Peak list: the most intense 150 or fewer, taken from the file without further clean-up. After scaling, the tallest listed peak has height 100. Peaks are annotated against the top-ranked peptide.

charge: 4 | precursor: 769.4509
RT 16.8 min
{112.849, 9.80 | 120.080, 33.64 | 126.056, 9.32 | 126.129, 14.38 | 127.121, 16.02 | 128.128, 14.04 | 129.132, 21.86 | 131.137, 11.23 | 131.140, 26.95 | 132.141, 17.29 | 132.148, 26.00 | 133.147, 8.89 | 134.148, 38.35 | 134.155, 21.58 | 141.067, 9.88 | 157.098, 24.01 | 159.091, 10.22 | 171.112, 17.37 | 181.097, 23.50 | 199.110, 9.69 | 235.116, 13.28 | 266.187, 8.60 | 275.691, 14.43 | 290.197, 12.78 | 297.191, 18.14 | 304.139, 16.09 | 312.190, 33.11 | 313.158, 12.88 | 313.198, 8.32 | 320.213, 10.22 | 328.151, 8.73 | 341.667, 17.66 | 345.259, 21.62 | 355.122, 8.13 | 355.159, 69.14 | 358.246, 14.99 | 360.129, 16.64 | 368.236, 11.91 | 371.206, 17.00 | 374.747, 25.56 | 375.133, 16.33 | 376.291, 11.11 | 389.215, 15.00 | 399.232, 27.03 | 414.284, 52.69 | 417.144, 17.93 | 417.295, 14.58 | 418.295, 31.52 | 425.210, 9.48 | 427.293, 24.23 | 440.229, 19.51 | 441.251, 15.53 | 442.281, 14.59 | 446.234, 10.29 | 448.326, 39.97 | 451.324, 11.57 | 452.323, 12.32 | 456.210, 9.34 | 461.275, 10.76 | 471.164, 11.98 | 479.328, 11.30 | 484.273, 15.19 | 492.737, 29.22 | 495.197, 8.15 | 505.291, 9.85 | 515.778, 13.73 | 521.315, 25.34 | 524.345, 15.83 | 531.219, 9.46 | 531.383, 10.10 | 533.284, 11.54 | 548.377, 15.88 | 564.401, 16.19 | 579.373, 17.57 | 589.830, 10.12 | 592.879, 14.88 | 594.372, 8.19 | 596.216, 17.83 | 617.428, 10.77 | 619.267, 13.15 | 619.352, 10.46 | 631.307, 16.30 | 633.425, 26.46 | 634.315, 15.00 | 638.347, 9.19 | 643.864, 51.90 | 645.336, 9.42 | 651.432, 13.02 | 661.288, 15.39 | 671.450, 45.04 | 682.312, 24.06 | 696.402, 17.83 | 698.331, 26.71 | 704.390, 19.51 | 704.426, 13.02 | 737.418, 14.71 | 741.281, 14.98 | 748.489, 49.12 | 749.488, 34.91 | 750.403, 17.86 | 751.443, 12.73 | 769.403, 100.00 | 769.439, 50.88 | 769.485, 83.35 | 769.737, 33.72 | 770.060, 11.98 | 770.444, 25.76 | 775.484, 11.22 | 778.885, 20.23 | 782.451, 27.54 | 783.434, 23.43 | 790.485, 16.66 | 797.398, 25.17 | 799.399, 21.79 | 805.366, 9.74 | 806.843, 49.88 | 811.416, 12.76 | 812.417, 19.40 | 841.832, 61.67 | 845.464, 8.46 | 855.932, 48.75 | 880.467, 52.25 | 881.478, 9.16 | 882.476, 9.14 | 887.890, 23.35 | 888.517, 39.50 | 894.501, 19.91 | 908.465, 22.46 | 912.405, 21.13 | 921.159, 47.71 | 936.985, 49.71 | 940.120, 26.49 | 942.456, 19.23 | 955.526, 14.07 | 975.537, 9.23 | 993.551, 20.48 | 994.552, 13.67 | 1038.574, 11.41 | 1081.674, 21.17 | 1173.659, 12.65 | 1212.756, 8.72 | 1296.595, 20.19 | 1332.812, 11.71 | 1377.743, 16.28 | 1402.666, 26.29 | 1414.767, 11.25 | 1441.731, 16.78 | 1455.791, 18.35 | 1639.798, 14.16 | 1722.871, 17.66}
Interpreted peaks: 451.324 y1 +K(tmtpro), 564.401 y2 +I, 651.432 y3 +S, 748.489 y4 +P, 374.747 y4²⁺, 1332.812 y9, 418.295 b1 +(tmtpro)-I, 751.443 b4 +ADF, 880.467 b5 +E, 993.551 b6 +L, 633.425 y3-H2O, 594.372 y8-NH3²⁺, 975.537 b6-H2O, 1173.659 b8-H2O, 120.080 immonium F, 126.129 reporter, 127.121 reporter, 128.128 reporter, 129.132 reporter, 131.137 reporter, 131.140 reporter, 132.141 reporter, 132.148 reporter, 133.147 reporter, 134.148 reporter, 134.155 reporter, 749.488 y4 M+1, 881.478 b5 M+1, 882.476 b5 M+2, 994.552 b6 M+1
Peptide candidates: {"(tmtpro)-IADFELPTIIVPEQTIEIPSIK(tmtpro)": 0.90}
Elemental formula: C131[13C]14H238N26[15N]4O41
Matched intensity: 20%
Bond coverage: 9 of 21
Protein match: Apolipoprotein B-100 (APOB, P04114)
Residues: 3847-3868
Organism: Homo sapiens

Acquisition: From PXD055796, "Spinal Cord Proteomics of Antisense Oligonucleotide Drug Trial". The sample analysed here came from Homo sapiens. Recorded for this sample: run type: fraction series; material: spinal cord tissue; extract: high-pH reversed-phase peptide fraction; fraction: 24. The digestion used trypsin. Which instrument and fragmentation? Orbitrap Astral and HCD.